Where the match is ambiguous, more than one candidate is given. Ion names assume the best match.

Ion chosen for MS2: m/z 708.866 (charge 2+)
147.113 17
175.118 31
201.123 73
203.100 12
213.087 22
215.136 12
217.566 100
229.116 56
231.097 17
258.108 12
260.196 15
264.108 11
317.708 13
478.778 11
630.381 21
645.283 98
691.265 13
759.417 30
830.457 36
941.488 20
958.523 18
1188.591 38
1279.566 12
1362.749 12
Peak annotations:
147.113 → y1 +K
260.196 → y2 +L
630.381 → y5 +IQE
759.417 → y6 +E
830.457 → y7 +A
958.523 → y8 +Q
1188.591 → y10 +TE
229.116 → b2 +VE
941.488 → y8-NH3
201.123 → a2
203.100 → internal-ET-CO
213.087 → internal-ET-H2O
231.097 → internal-ET
258.108 → internal-EQ
Best hit: VETEQAEIQELK, probability 99%
PTMs: none
Theoretical neutral mass: 1415.7144 Da
Share of listed intensity explained: 55%
Bonds covered: 7 of 11
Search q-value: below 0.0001
Protein: Centromere protein F (CENPF, P49454)
Taxon: Homo sapiens

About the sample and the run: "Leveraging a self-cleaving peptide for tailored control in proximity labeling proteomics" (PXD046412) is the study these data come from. Sample: Homo sapiens. Sample conditions: material: cells; extract: streptavidin pull-down of biotinylated proteins. For digestion, trypsin was used. The instrument was Q Exactive HF. Peaks come from MaxQuant's processed lists, in which most multiply charged fragments are given as 1+.